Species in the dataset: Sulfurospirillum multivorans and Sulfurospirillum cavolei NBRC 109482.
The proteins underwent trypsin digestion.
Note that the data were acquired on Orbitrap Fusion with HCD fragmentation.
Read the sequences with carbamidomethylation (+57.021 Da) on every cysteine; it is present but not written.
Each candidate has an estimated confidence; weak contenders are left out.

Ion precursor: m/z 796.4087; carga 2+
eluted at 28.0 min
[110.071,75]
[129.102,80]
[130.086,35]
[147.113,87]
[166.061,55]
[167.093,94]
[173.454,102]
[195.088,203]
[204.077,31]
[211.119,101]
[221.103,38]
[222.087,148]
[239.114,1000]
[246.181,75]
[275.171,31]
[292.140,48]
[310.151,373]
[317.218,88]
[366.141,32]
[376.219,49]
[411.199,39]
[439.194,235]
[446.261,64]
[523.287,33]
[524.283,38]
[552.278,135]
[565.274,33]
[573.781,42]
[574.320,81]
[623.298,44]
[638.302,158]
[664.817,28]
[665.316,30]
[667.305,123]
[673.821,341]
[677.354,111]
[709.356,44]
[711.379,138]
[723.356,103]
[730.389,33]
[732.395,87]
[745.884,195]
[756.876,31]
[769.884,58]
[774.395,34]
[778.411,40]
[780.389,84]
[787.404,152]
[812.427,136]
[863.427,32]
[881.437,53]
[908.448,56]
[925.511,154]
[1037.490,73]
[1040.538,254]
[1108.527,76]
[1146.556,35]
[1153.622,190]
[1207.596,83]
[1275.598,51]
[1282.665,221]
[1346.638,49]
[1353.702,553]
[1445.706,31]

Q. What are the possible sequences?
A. {"THAELDLTHQEAVK": 0.99}

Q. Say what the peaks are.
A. {"147.113": "y1", "246.181": "y2", "317.218": "y3", "446.261": "y4", "574.320": "y5", "711.379": "y6", "812.427": "y7", "925.511": "y8", "1040.538": "y9", "1153.622": "y10", "1282.665": "y11", "1353.702": "y12", "677.354": "y12^2", "745.884": "y13^2", "239.114": "b2", "310.151": "b3", "439.194": "b4", "552.278": "b5", "667.305": "b6", "780.389": "b7", "881.437": "b8", "1146.556": "b10", "573.781": "b10^2", "1275.598": "b11", "638.302": "b11^2", "1346.638": "b12", "673.821": "b12^2", "1445.706": "b13", "723.356": "b13^2", "129.102": "y1-H2O", "130.086": "y1-NH3", "221.103": "b2-H2O", "292.140": "b3-H2O", "863.427": "b8-H2O", "664.817": "b12-H2O^2", "211.119": "a2", "411.199": "a4", "524.283": "a5", "787.404": "parent-H2O^2", "110.071": "immonium H", "665.316": "b12-H2O^2 13C"}

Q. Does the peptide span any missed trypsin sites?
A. No.